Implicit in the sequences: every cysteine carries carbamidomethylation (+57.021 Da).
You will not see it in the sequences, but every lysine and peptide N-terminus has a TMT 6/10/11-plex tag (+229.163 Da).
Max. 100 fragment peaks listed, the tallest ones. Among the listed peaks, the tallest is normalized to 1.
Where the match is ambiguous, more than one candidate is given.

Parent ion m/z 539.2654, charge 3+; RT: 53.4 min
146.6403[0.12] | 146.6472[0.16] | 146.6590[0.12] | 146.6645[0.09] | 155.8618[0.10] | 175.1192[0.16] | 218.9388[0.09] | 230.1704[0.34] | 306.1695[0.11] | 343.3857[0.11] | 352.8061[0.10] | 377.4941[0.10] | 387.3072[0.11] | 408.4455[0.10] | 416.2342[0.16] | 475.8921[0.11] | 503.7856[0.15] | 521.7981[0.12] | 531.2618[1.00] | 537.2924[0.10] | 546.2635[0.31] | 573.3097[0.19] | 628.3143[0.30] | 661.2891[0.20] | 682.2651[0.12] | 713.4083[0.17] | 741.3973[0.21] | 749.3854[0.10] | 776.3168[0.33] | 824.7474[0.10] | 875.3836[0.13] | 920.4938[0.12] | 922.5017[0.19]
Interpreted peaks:
175.1192 y1
230.1704 cleaved tag
416.2342 b2
531.2618 b3
546.2635 y4
628.3143 b4
661.2891 y5
713.4083 a5
741.3973 b5
776.3168 y6
875.3836 y7
Best match: GEDPLVDDQNER, confident
Formula: C63[13C]4H107N18[15N]O27
Theoretical neutral mass: 1614.7688 Da
Precursor error: +3.4 ppm
Matched intensity: 56%
Backbone bonds with an ion: 8 of 11
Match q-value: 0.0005
Source protein: SLIT-ROBO Rho GTPase-activating protein 3 (Srgap3, Q812A2)
Location: 560-571
Taxon: Mus musculus
Precursor neutral mass: 1614.774 Da

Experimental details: Sample origin: Mus musculus. The sample: material: spinal cord, Triton X-100 insoluble fraction; extract: 0.5% Triton X-100 insoluble fraction. Proteins were digested with trypsin. Spectrometer: Orbitrap Fusion Lumos.